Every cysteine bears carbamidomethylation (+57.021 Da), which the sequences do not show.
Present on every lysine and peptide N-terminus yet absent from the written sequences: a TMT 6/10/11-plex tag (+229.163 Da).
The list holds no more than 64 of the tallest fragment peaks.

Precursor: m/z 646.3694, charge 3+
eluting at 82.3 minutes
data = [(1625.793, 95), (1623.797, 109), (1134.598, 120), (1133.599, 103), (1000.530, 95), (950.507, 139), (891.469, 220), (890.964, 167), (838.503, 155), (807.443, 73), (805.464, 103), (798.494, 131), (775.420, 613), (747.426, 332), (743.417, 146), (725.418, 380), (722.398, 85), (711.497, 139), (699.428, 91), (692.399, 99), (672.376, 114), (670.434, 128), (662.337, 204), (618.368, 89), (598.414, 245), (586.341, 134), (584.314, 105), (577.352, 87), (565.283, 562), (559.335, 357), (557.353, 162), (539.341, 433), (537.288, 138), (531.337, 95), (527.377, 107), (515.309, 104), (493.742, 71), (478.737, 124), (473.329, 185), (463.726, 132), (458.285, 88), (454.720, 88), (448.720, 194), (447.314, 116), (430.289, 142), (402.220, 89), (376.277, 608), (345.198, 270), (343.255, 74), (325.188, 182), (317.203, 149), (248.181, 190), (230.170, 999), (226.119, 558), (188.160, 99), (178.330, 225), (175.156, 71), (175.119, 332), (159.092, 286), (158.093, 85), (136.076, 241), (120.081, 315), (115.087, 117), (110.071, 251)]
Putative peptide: N[+0.9840]GYPIPQVIWYK (99%)
Formula: C89[13C]8H143N17[15N]2O22
Calculated monoisotopic mass: 1936.0864 Da
Error: -0.0 ppm
Bond coverage: 10 of 11
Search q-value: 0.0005
Measured neutral mass: 1936.086 Da
Matched peaks: 136.08 = immonium Y | 159.09 = immonium W | 230.17 = whole tag | 317.20 = a1+ | 325.19 = PQV internal | 345.20 = b1+ | 376.28 = y1+ | 402.22 = b2+ | 537.29 = a3+ | 539.34 = y2+ | 565.28 = b3+ | 662.34 = b4+ | 725.42 = y3+ | 747.43 = a5+ | 775.42 = b5+ | 838.50 = y4+ | 1000.53 = b7+

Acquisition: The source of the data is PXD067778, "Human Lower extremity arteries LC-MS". The biological material was derived from Homo sapiens. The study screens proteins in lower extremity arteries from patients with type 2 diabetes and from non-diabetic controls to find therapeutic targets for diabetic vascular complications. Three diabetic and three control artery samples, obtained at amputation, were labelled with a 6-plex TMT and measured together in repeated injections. The protease used was trypsin. Note that the data were acquired on TripleTOF 5600 with HCD fragmentation.